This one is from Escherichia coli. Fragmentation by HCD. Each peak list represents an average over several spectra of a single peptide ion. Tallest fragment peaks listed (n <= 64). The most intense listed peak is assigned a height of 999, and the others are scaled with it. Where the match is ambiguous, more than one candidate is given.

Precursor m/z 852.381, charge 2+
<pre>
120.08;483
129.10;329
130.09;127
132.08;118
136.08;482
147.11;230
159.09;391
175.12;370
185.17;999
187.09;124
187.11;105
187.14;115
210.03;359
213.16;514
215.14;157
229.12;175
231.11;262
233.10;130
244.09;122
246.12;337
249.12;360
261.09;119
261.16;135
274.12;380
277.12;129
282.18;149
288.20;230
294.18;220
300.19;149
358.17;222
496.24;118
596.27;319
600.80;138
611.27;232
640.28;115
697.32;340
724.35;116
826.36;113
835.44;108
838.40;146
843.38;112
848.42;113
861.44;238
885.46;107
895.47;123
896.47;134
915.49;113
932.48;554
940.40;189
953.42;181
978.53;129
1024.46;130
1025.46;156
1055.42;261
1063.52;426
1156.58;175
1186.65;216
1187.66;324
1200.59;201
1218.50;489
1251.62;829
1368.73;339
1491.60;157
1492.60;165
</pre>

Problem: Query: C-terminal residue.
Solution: K, lysine.

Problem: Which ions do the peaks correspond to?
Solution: 147.11 (y1 +K); 261.16 (y2 +N); 596.27 (y5 +GYS(+27.99)); 697.32 (y6 +T); 826.36 (y7 +E); 940.40 (y8 +N); 1055.42 (y9 +D); 1218.50 (y10 +Y); 1491.60 (y12 +SW); 213.16 (b2 +LV); 300.19 (b3 +S); 129.10 (y1-H2O); 130.09 (y1-NH3); 358.17 (y3-H2O); 282.18 (b3-H2O); 185.17 (a2); 843.38 (parent-H2O++); 136.08 (imm(Y)); 159.09 (imm(W)); 1492.60 (y12 isotope)

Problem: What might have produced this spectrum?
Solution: {"LVSWYDNETGYS(+27.99)NK": 0.98}

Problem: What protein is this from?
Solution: Glyceraldehyde-3-phosphate dehydrogenase A (gapA, P0A9B2), residues 308 to 321.